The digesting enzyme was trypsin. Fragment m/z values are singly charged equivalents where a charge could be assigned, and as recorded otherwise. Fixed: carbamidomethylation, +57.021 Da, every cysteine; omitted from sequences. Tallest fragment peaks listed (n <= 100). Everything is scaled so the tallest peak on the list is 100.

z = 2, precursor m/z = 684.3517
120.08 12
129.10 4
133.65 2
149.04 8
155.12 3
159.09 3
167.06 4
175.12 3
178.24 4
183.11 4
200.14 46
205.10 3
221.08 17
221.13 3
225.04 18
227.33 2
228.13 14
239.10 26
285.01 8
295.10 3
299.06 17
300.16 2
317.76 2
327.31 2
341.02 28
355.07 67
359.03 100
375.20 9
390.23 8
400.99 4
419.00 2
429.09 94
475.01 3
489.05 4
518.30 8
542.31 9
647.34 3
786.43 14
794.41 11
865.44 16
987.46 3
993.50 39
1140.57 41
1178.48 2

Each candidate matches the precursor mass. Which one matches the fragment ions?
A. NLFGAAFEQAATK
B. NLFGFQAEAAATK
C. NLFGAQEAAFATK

NLFGAAFEQAATK, labeled A. Matches (b and y ions) = 9 for A, 5 for B and 5 for C.

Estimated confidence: confident, 99%
Matched peaks: 120.08 F immonium, 129.10 y1-H2O, 200.14 a2, 228.13 b2, 375.20 b3, 390.23 y4, 518.30 y5, 647.34 y6, 794.41 y7, 865.44 y8, 993.50 y10, 1140.57 y11